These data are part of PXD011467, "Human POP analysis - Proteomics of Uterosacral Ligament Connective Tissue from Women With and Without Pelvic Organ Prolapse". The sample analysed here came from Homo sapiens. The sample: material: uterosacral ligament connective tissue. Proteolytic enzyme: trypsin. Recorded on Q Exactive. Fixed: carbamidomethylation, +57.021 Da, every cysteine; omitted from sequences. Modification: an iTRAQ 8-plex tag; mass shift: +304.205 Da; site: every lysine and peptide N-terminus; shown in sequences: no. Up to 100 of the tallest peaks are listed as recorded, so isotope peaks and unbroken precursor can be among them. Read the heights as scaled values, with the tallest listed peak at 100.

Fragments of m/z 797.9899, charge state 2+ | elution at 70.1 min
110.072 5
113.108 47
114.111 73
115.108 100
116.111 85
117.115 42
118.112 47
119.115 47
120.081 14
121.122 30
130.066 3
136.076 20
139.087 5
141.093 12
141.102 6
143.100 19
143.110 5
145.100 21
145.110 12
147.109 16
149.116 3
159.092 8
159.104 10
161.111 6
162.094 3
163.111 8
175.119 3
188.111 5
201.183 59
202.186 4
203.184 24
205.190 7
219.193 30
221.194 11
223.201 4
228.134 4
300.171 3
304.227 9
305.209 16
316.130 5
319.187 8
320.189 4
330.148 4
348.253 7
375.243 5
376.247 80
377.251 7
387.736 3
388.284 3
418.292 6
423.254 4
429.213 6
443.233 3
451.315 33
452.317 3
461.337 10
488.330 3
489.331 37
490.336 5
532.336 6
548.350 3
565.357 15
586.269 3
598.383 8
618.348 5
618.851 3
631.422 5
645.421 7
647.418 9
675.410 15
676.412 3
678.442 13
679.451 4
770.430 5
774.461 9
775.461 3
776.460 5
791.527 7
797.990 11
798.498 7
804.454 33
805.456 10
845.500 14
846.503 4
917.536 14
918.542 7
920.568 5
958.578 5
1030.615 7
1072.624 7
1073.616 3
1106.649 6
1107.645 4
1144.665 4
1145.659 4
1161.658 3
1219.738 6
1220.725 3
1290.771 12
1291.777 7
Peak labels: y1 +K (451.32); y2 +N (565.36); y3 +L (678.44); y4 +I (791.53); y5 +E (920.57); y6 +W (1106.65); y7 +L (1219.74); b1 +A (376.25); b2 +L (489.33); b3 +W (675.41); b4 +E (804.45); b5 +I (917.54); b6 +L (1030.62); b7 +N (1144.67); a1 (348.25); a2 (461.34); a3 (647.42); a4 (776.46); precursor++ (797.99); int(LWE) (429.21); immonium W (159.09); cleaved tag (305.21); reporter (113.11); reporter (114.11); reporter (115.11); reporter (116.11); reporter (117.12); reporter (118.11); reporter (119.12); reporter (121.12); b1 isotope (377.25); y1 isotope (452.32); b2 isotope (490.34); b3 isotope (676.41); y3 isotope (679.45); precursor++ isotope (798.50); b4 isotope (805.46); b5 isotope (918.54); y6 isotope (1107.65); b7 isotope (1145.66)
Leading candidate: ALWEILNK
Certainty: 99%
Elemental formula: C61[13C]14H123N17[15N]2O18
Error: -3.2 ppm
Explained intensity: 64%
Organism: Homo sapiens
Peptide ends: one end was not made by the enzyme
Residues whose order the peaks leave open: none